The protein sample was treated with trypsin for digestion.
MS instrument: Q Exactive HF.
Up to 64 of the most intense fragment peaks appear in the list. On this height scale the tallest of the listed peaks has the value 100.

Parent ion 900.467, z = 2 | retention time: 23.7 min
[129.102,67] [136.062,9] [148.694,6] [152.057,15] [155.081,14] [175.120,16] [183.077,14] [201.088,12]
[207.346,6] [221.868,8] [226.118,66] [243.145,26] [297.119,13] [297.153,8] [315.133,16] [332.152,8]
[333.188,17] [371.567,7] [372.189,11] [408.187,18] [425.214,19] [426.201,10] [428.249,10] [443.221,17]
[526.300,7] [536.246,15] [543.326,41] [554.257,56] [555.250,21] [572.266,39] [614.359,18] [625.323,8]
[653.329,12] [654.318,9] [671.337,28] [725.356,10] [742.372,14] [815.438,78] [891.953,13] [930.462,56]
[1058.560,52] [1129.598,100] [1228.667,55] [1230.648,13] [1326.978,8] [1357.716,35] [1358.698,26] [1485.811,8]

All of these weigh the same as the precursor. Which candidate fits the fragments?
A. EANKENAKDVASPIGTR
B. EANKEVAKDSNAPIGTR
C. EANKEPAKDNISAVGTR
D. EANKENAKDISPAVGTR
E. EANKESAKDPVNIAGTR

Which one? B, EANKEVAKDSNAPIGTR.

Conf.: 0.99
Peak assignments: 175.120 = y1+ | 333.188 = y3+ | 543.326 = y5+ | 614.359 = y6+ | 815.438 = y8+ | 930.462 = y9+ | 1058.560 = y10+ | 1129.598 = y11+ | 1228.667 = y12+ | 1357.716 = y13+ | 1485.811 = y14+ | 201.088 = b2+ | 315.133 = b3+ | 443.221 = b4+ | 572.266 = b5+ | 671.337 = b6+ | 742.372 = b7+ | 526.300 = y5-NH3+ | 183.077 = b2-H2O+ | 297.119 = b3-H2O+ | 425.214 = b4-H2O+ | 426.201 = b4-NH3+ | 554.257 = b5-H2O+ | 555.250 = b5-NH3+ | 653.329 = b6-H2O+ | 654.318 = b6-NH3+ | 725.356 = b7-NH3+ | 891.953 = p-NH3++ | 243.145 = internal NK | 372.189 = internal NKE | 428.249 = internal KEVA